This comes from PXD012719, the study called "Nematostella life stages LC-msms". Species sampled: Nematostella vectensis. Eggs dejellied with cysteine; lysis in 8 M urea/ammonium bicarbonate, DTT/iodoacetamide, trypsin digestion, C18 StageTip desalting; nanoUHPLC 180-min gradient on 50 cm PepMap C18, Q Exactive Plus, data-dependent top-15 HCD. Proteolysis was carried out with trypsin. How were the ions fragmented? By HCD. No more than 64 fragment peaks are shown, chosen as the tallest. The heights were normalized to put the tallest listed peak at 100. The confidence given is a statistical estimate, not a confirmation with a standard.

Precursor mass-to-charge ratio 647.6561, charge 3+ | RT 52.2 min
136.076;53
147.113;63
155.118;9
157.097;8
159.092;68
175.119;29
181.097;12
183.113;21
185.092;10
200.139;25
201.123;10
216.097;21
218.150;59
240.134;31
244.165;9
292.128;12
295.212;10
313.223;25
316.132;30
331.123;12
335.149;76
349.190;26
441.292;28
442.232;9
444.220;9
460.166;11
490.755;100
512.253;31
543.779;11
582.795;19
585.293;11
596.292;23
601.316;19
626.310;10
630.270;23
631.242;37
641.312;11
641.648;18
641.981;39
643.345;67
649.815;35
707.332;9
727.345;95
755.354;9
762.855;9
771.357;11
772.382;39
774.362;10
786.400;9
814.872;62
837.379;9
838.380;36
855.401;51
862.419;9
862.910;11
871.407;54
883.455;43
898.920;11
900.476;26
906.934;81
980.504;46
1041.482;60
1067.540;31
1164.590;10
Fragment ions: 147.11 -> y1 +K | 218.15 -> y2 +A | 349.19 -> y3 +M | 512.25 -> y4 +Y | 727.35 -> y6 +SQ | 855.40 -> y7 +Q | 1041.48 -> y8 +W | 585.29 -> y9++ +K | 649.82 -> y10++ +E | 707.33 -> y11++ +D | 771.36 -> y12++ +Q | 814.87 -> y13++ +S | 871.41 -> y14++ +L | 906.93 -> y15++ +A | 200.14 -> b2 +KA | 313.22 -> b3 +L | 643.35 -> b6 +SQD | 772.38 -> b7 +E | 900.48 -> b8 +K | 543.78 -> b9++ +W | 201.12 -> y2-NH3 | 838.38 -> y7-NH3 | 862.91 -> y14-NH3++ | 183.11 -> b2-NH3 | 295.21 -> b3-H2O | 626.31 -> b6-NH3 | 755.35 -> b7-NH3 | 883.46 -> b8-NH3 | 442.23 -> b8-NH3++ | 641.65 -> prec-H2O+++ | 641.98 -> prec-NH3+++ | 216.10 -> internal SQ | 292.13 -> internal QY | 331.12 -> internal SQD | 444.22 -> internal EKW | 460.17 -> internal SQDE | 136.08 -> imm(Y) | 159.09 -> imm(W)
Putative IDs:
1) KALSQDEKWQSQYMAK - secure
Mods: none
Calculated monoisotopic mass: 1939.9462 Da
Error: +0.1 ppm
Bonds covered: 14 of 15
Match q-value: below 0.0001
From protein: NIPSNAP domain-containing protein (NEMVEDRAFT_v1g186249, A7S6D8)
Species: Nematostella vectensis
Order taken from the database: S11-Q12